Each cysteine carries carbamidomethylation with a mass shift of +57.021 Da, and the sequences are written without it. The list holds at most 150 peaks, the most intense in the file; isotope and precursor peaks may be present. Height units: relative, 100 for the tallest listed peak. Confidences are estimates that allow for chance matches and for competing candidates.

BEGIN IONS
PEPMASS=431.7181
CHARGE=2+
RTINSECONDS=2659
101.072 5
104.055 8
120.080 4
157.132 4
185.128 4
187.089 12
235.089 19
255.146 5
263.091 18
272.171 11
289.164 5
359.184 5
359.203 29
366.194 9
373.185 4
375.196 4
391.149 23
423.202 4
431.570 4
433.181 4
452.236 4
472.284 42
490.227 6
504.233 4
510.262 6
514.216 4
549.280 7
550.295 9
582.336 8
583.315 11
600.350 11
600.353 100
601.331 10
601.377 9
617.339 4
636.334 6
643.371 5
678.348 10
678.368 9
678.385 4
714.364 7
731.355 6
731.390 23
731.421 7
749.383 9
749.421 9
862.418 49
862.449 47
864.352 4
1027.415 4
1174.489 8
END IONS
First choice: MMQLSPR
Assignment confidence: 99%
Precursor error: +1.8 ppm | Explained intensity: 38% | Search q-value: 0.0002 | Protein: PDZ domain-containing protein (D915_003559, A0A4E0RDX9) | Residues: 271-277 | Protein's organism: Fasciola hepatica | Precursor neutral mass: 861.422 Da | Order not fixed by the main ion series: P6-R7
Ions assigned:
* 272.171 = y2
* 359.203 = y3
* 472.284 = y4
* 600.350 = y5
* 731.390 = y6
* 366.194 = y6(2+)
* 263.091 = b2
* 391.149 = b3
* 504.233 = b4
* 255.146 = y2-NH3
* 582.336 = y5-H2O
* 583.315 = y5-NH3
* 714.364 = y6-NH3
* 235.089 = a2
* 423.202 = precursor-NH3(2+)
* 101.072 = imm Q
* 104.055 = imm M

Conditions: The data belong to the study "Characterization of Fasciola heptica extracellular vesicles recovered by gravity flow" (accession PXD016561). Species: Fasciola hepatica. Recorded for this sample: material: extracellular vesicles from excretory-secretory products; time: adult stage, 5 h culture; extract: gravity flow dialysis isolation. Proteolysis: trypsin.